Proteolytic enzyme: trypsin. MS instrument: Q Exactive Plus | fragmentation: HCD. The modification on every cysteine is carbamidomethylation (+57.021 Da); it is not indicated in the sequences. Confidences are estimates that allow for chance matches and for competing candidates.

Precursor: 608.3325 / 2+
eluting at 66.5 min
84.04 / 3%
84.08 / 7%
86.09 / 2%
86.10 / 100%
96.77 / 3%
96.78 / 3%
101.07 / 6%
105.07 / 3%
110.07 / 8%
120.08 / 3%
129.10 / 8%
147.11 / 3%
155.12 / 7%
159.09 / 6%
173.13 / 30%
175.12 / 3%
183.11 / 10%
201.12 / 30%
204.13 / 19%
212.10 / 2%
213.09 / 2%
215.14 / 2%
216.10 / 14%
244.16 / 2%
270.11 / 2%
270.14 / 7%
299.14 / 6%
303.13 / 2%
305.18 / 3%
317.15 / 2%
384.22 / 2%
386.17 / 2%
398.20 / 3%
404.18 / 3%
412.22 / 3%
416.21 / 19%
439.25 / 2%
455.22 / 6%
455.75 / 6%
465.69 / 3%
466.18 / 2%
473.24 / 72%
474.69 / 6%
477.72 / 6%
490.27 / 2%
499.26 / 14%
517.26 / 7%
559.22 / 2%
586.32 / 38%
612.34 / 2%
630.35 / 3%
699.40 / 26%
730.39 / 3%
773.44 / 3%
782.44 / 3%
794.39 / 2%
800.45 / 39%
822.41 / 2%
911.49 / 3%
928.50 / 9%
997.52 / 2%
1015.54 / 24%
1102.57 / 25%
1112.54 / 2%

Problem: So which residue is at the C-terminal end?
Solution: K = lysine.

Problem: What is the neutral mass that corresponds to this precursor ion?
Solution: Result 1214.650 Da; calc: (m/z − 1.00728) × 2.

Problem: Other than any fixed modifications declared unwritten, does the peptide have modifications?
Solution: No, none.

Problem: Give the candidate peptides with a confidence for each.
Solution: ISSQTLLGPDGK
Match probability: 0.99

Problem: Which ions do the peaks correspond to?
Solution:
| m/z | ion |
|---|---|
| 84.04 | Q-NH3 immonium |
| 84.08 | K-NH3 immonium |
| 86.10 | L/I immonium |
| 101.07 | Q immonium |
| 129.10 | y1-H2O |
| 147.11 | y1 |
| 173.13 | a2 |
| 183.11 | b2-H2O |
| 201.12 | b2 |
| 204.13 | y2 |
| 213.09 | int(PD) |
| 215.14 | int(TL) |
| 216.10 | int(SQ) |
| 270.11 | int(GPD) |
| 270.14 | b3-H2O |
| 299.14 | int(SQT-H2O) |
| 303.13 | int(SSQ) |
| 317.15 | int(SQT) |
| 398.20 | b4-H2O |
| 404.18 | int(SSQT) |
| 416.21 | b4 |
| 455.22 | y5-H2O |
| 455.75 | y9-H2O(2+) |
| 473.24 | y5 |
| 499.26 | y10-H2O(2+) |
| 517.26 | b5 |
| 586.32 | y6 |
| 612.34 | b6-H2O |
| 630.35 | b6 |
| 699.40 | y7 |
| 782.44 | b8-H2O |
| 800.45 | b8 |
| 911.49 | y9-NH3 |
| 1015.54 | y10 |
| 1102.57 | y11 |

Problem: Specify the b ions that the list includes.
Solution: b2, b4, b5, b6 and b8.

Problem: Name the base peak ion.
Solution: Identity of m/z 86.10: L/I immonium - the immonium ion of leucine or isoleucine.

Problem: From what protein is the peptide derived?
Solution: Uncharacterized protein YdiE (ydiE, P0ACY0, Escherichia coli), residues 28 to 39.